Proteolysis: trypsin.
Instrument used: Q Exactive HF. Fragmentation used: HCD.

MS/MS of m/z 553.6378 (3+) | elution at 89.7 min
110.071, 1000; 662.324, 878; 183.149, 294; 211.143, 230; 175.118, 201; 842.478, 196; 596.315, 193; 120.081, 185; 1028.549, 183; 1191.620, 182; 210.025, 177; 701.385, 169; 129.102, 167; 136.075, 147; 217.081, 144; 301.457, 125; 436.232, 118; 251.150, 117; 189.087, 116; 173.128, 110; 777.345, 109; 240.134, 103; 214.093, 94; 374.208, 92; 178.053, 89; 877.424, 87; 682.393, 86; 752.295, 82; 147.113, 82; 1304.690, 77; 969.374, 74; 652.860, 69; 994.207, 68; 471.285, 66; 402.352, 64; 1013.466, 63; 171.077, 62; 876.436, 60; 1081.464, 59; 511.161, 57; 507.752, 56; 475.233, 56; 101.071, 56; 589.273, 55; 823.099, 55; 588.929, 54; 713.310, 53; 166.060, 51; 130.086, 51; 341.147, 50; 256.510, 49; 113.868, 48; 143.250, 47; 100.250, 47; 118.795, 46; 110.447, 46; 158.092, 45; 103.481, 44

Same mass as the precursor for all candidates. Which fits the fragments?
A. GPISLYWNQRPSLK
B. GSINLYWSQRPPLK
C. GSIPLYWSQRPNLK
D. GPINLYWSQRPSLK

C = GSIPLYWSQRPNLK.

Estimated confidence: 99%
Marked peaks:
101.071  immonium Q
129.102  y1-18
130.086  y1-17
136.075  immonium Y
147.113  y1
240.134  b3-18
374.208  int(PLY)
471.285  y4
596.315  y9^2
652.860  y10^2
701.385  y11^2
842.478  y7
1028.549  y8
1191.620  y9
1304.690  y10